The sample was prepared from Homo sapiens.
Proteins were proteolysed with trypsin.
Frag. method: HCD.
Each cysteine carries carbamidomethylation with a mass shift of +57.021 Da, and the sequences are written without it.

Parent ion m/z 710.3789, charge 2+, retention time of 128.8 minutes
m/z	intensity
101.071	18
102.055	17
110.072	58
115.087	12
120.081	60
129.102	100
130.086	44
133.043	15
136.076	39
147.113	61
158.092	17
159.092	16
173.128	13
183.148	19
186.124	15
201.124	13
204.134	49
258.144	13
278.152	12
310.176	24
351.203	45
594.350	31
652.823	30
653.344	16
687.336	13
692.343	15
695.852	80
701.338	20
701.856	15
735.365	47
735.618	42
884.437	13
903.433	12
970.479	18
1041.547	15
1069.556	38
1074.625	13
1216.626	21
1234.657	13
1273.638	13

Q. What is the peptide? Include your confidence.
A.
1. NACGALRNLVFGK 0.99

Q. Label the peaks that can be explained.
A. 129.102 y1-H2O, 147.113 y1, 120.081 imm. F, 204.134 y2, 351.203 y3, 130.086 y1-NH3, 1069.556 b10, 1216.626 b11, 970.479 b9, 158.092 a2, 701.856 parent-NH3 2+, 186.124 y2-H2O, 133.043 imm. C(cam), 1234.657 y11, 1273.638 b12, 1074.625 y10